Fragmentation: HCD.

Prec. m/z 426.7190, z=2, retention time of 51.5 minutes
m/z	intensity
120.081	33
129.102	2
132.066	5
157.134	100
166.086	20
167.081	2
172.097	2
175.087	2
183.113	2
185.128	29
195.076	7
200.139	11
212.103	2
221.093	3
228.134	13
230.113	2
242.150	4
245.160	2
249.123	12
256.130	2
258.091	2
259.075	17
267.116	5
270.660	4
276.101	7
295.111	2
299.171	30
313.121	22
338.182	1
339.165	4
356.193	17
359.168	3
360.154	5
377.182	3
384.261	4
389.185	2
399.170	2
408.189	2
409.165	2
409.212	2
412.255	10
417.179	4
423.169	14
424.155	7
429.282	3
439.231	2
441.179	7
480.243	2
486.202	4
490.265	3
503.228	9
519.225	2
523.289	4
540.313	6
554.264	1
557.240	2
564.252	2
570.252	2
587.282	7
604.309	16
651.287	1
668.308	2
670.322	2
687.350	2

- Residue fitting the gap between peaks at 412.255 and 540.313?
  The match is glutamine (Q): gap 128.058, residue mass 128.059.

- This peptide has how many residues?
  Length: 7 residues.

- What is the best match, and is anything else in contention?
  AINLQM[+15.9949]F - near certain

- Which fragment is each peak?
  120.081,Imm-F
157.134,a(2)
166.086,y(1)
185.128,b(2)
200.139,int IN-CO
228.134,int IN
242.150,int LQ
249.123,y(2)-CH4SO
276.101,int QM[+15.9949]
295.111,y(2)-H2O
299.171,b(3)
313.121,y(2)
356.193,int NLQ
377.182,y(3)-CH4SO
384.261,a(4)
389.185,int LQM[+15.9949]
412.255,b(4)
423.169,y(3)-H2O
424.155,y(3)-NH3
441.179,y(3)
490.265,y(4)-CH4SO
503.228,int NLQM[+15.9949]
523.289,b(5)-NH3
540.313,b(5)
554.264,y(4)
604.309,y(5)-CH4SO
668.308,y(5)
670.322,b(6)-NH3
687.350,b(6)

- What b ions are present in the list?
  b2, b3, b4, b5 and b6.

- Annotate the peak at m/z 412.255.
  What appears at m/z 412.255 is b(4), namely the first 4 residues (AINL), charge 1+.

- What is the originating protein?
  RUN and FYVE domain-containing protein 1 (RUFY1, Q96T51), residues 461 to 467.

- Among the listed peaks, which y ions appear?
  y1, y2, y3, y4 and y5.